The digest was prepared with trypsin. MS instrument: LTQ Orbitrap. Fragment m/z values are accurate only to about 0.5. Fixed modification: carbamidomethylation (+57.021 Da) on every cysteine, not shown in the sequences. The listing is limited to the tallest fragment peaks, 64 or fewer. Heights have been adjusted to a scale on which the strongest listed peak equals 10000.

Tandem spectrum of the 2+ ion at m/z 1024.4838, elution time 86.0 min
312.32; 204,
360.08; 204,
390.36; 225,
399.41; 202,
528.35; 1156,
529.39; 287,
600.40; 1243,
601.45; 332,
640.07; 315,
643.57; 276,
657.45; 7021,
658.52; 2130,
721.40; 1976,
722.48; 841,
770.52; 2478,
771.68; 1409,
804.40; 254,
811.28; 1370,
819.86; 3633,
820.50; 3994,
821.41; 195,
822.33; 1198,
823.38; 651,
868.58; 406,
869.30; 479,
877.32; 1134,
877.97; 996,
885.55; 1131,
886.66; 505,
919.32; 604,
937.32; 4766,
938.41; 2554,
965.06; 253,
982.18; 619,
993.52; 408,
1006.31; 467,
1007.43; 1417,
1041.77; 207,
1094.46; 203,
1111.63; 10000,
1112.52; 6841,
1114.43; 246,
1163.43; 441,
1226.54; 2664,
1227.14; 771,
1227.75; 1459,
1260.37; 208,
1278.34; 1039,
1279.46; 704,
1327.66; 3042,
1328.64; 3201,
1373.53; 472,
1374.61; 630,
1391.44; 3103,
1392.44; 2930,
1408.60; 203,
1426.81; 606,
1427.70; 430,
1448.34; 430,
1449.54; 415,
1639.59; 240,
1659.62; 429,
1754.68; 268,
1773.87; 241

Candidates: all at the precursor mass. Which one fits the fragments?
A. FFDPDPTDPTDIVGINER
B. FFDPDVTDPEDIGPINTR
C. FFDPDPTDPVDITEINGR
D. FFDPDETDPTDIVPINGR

Answer: B, FFDPDVTDPEDIGPINTR. Looking at matched b and y ions, we get 5 for A, 18 for B, 5 for C and 4 for D.

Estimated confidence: confident, 99%
Annotated peaks: 390.36 is y3, 600.40 is y5, 601.45 is y5 M+1, 657.45 is y6, 658.52 is y6 M+1, 721.40 is b6, 722.48 is b6 M+1, 770.52 is y7, 771.68 is y7 M+1, 804.40 is b7-H2O, 819.86 is y15++, 822.33 is b7, 823.38 is b7 M+1, 877.32 is y16++, 885.55 is y8, 886.66 is y8 M+1, 919.32 is b8-H2O, 937.32 is b8, 938.41 is b8 M+1, 1094.46 is y10-NH3, 1111.63 is y10, 1112.52 is y10 M+1, 1163.43 is b10, 1226.54 is y11, 1278.34 is b11, 1279.46 is b11 M+1, 1327.66 is y12, 1373.53 is b12-H2O, 1374.61 is b12-NH3, 1391.44 is b12, 1392.44 is b12 M+1, 1408.60 is y13-H2O, 1426.81 is y13, 1427.70 is y13 M+1, 1754.68 is b16-H2O